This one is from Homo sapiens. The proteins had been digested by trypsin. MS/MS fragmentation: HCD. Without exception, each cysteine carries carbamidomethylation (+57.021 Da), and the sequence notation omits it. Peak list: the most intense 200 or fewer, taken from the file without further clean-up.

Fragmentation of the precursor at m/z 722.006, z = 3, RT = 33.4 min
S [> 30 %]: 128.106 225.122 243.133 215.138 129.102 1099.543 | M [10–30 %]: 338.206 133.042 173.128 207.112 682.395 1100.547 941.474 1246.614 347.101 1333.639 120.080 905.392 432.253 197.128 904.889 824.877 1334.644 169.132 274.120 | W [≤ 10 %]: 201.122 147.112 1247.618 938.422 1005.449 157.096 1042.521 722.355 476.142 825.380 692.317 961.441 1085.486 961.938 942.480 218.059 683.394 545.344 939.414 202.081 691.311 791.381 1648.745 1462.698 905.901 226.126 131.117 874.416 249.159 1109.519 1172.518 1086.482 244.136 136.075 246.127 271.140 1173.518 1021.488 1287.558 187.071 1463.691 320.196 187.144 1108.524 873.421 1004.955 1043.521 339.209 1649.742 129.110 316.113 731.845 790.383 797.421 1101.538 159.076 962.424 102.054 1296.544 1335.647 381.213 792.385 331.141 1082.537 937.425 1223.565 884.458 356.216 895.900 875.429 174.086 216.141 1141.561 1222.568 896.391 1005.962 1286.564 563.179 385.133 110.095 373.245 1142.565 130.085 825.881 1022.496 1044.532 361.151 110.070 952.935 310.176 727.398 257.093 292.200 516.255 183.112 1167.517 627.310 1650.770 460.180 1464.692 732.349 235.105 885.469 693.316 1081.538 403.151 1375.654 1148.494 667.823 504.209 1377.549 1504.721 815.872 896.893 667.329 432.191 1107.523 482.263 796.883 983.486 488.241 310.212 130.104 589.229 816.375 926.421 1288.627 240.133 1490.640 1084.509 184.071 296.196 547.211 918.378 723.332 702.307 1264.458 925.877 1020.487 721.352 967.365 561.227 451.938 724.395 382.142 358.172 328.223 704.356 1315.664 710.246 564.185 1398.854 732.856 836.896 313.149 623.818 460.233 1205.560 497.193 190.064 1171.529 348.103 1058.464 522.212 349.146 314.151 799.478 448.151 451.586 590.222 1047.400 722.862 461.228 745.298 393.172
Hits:
1. [Acetyl]-LSLCGEESFGTGSDHIREK, 99%
Mods: acetylation on the N-terminus | Molecular formula: C90H142N26O34S | Monoisotopic mass: 2162.9902 Da | Share of listed intensity explained: 69% | Bond coverage: 16 of 18 | Protein match: Phosphoglucomutase-1 (PGM1, P36871) | Residues: 371-389 | Residues whose order the peaks leave open: G5-E6, R17-E18
Fragment assignments: 147.112 y(1), 432.253 y(3), 545.344 y(4), 682.395 y(5), 797.421 y(6), 884.458 y(7), 941.474 y(8), 1042.521 y(9), 1099.543 y(10), 1246.614 y(11), 623.818 y(11)²⁺, 1333.639 y(12), 667.329 y(12)²⁺, 1462.698 y(13), 731.845 y(13)²⁺, 1648.745 y(15), 824.877 y(15)²⁺, 904.889 y(16)²⁺, 961.441 y(17)²⁺, 1004.955 y(18)²⁺, 243.133 b(2), 356.216 b(3), 702.307 b(6), 918.378 b(8), 129.102 y(1)-H2O, 130.085 y(1)-NH3, 1081.538 y(10)-H2O, 815.872 y(15)-H2O²⁺, 895.900 y(16)-H2O²⁺, 225.122 b(2)-H2O, 338.206 b(3)-H2O, 128.106 a(1), 215.138 a(2), 328.223 a(3), 159.076 int. GT, 173.128 int. SL-CO, 183.112 int. SL-H2O, 187.071 int. GE, 190.064 int. CG-CO, 201.122 int. SL, 207.112 int. SF-CO, 218.059 int. CG, 235.105 int. SF, 246.127 int. LC-CO, 274.120 int. LC, 316.113 int. GEE, 331.141 int. LCG, 347.101 int. CGE, 361.151 int. SLC, 393.172 int. SFGT, 460.180 int. LCGE, 476.142 int. CGEE, 102.054 Imm-E, 110.070 Imm-H, 120.080 Imm-F, 133.042 Imm-C(cam), 129.110 a(1)+i, 130.104 y(1)-H2O+i, 216.141 a(2)+i, 226.126 b(2)-H2O+i, 244.136 b(2)+i, 339.209 b(3)-H2O+i, 348.103 int. CGE+i, 683.394 y(5)+i, 732.349 y(13)²⁺+i, 732.856 y(13)²⁺+2i, 816.375 y(15)-H2O²⁺+i, 825.380 y(15)²⁺+i, 825.881 y(15)²⁺+2i, 885.469 y(7)+i, 905.392 y(16)²⁺+i, 905.901 y(16)²⁺+2i, 942.480 y(8)+i, 961.938 y(17)²⁺+i, 1005.449 y(18)²⁺+i, 1043.521 y(9)+i, 1044.532 y(9)+2i, 1100.547 y(10)+i, 1247.618 y(11)+i, 1334.644 y(12)+i, 1335.647 y(12)+2i, 1463.691 y(13)+i, 1464.692 y(13)+2i, 1649.742 y(15)+i